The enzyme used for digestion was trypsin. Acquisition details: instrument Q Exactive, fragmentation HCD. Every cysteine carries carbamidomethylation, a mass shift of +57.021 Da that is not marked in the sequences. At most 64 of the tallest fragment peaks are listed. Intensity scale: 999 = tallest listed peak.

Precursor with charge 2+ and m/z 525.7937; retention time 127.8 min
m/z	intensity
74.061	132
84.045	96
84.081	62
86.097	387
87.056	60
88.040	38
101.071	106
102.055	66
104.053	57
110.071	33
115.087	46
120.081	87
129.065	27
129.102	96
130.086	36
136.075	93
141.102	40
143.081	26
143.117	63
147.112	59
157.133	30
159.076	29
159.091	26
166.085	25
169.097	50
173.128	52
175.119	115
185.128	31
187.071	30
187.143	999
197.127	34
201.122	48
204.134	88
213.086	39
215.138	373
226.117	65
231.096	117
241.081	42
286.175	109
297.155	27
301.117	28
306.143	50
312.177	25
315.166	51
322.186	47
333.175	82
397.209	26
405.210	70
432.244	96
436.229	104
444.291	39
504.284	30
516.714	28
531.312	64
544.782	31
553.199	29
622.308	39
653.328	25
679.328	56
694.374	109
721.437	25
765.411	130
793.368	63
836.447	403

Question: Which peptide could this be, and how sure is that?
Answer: TLAAYVVEGK
ID confidence: 99%
Other contenders: none

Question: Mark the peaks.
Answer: [(74.061, "a1"), (84.045, "immonium E-H2O"), (84.081, "immonium K-NH3"), (86.097, "immonium L/I"), (102.055, "immonium E"), (115.087, "internal AA-CO"), (129.102, "y1-H2O"), (130.086, "y1-NH3"), (136.075, "immonium Y"), (143.081, "internal AA"), (147.112, "y1"), (157.133, "internal LA-CO"), (159.076, "internal EG-CO"), (185.128, "internal LA"), (187.071, "internal EG"), (187.143, "a2"), (197.127, "b2-H2O"), (204.134, "y2"), (215.138, "b2"), (286.175, "b3"), (306.143, "internal AAY"), (315.166, "y3-H2O"), (333.175, "y3"), (405.210, "internal AAYV"), (432.244, "y4"), (531.312, "y5"), (694.374, "y6"), (765.411, "y7"), (836.447, "y8")]